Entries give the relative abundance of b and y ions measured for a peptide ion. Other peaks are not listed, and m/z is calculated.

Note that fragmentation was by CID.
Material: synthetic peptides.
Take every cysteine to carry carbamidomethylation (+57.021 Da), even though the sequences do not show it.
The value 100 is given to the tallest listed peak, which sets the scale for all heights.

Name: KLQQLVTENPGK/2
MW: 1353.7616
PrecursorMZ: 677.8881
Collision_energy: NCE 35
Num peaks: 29
204.134 4 y2
242.186 8 b2
301.187 64 y3
323.164 2 y6^2+
370.245 14 b3
372.698 1 y7^2+
406.255 1 b7^2+
415.230 37 y4
429.240 1 y8^2+
493.269 1 y9^2+
498.303 3 b4
544.273 17 y5
557.299 4 y10^2+
576.325 4 b10^2+
604.835 2 b11^2+
611.388 21 b5
613.841 8 y11^2+
645.320 100 y6
710.456 48 b6
744.389 72 y7
811.504 11 b7
857.473 46 y8
940.546 44 b8
985.531 41 y9
1054.589 85 b9
1113.590 40 y10
1151.642 1 b10
1208.663 9 b11
1226.674 48 y11

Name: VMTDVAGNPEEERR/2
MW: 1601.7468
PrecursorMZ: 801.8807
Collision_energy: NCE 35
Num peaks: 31
231.116 1 b2
331.220 11 y2
332.164 2 b3
447.191 4 b4
460.263 7 y3
465.225 2 y7^2+
493.736 3 y8^2+
529.255 7 y9^2+
546.259 1 b5
578.789 100 y10^2+
589.305 9 y4
617.296 1 b6
636.302 3 y11^2+
674.318 2 b7
686.826 5 y12^2+
714.825 1 b13^2+
718.348 1 y5
752.346 2 y13^2+
788.361 3 b8
815.401 5 y6
885.413 1 b9
929.444 1 y7
986.465 3 y8
1014.456 2 b10
1057.502 3 y9
1143.499 2 b11
1156.571 1 y10
1271.597 1 y11
1272.541 4 b12
1372.645 1 y12
1428.642 6 b13

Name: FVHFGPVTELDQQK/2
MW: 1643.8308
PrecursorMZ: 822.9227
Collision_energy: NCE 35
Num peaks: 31
247.144 1 b2
275.171 1 y2
384.203 24 b3
403.230 4 y3
443.235 1 b8^2+
518.257 4 y4
529.280 1 y9^2+
531.271 15 b4
564.298 1 b10^2+
588.293 12 b5
621.811 1 b11^2+
631.325 8 y11^2+
631.341 8 y5
685.841 2 b12^2+
699.854 100 y12^2+
749.388 7 y13^2+
749.870 7 b13^2+
760.384 4 y6
784.414 5 b7
861.431 7 y7
885.462 2 b8
960.500 1 y8
1014.504 4 b9
1057.552 29 y9
1114.574 64 y10
1127.588 5 b10
1242.615 15 b11
1261.642 35 y11
1370.674 3 b12
1398.701 2 y12
1498.733 3 b13

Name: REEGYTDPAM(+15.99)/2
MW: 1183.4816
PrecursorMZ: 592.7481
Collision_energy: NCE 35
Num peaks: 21
166.053 1 y1
237.090 6 y2
286.151 2 b2
318.143 1 b5^2+
334.143 70 y3
415.194 3 b3
426.180 1 b7^2+
449.170 23 y4
472.215 3 b4
474.707 4 b8^2+
510.225 5 b9^2+
550.218 15 y5
635.278 23 b5
713.281 2 y6
736.326 27 b6
770.303 3 y7
851.353 100 b7
899.345 2 y8
948.406 3 b8
1019.443 48 b9
1028.388 1 y9